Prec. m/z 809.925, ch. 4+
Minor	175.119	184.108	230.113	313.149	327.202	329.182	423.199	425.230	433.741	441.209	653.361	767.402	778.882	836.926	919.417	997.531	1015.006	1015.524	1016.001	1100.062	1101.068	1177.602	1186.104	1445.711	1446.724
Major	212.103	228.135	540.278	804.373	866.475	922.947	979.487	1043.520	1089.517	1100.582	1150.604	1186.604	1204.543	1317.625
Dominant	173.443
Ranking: {"(+26)-GQTQVLNVATLGALGDVQKLDGLDEEENKR": "high, 90%"}
Modifications: an acetaldehyde adduct on the N-terminus; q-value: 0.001; Source protein: Polyribonucleotide nucleotidyltransferase (pnp, Q18BI4); Protein positions: 348-377; Taxon: Clostridioides difficile; Stretches of unproven order: G1-Q2, G15-D16, V17-Q18, G22-L23, E25-K29
Explained peaks: 1043.520 y19²⁺, 212.103 b2, 540.278 b5, 922.947 y16²⁺, 1186.604 y22²⁺+i, 1089.517 y9, 1317.625 y11, 228.135 int(QV), 1204.543 y10, 866.475 b8, 979.487 y17²⁺, 804.373 y6, 1150.604 y21²⁺, 441.209 b4, 230.113 int(QT), 1186.104 y22²⁺, 653.361 b6, 767.402 b7, 1100.062 y20²⁺, 175.119 y1, 423.199 b4-H2O, 919.417 y7, 329.182 int(TQV), 184.108 a2, 1446.724 y12+i, 836.926 y14²⁺, 327.202 int(VLN), 1445.711 y12, 778.882 y13-NH3²⁺, 1177.602 y22-NH3²⁺, 1015.006 y18²⁺, 313.149 b3

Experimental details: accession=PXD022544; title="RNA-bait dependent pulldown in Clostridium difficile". Source species: Clostridioides difficile 630. Sample details: strain: 630; material: cell lysate; extract: RNA-bait pull-down eluate (streptavidin beads). Peptides were produced with trypsin as the protease. Instrument: Orbitrap Fusion; fragmentation: HCD.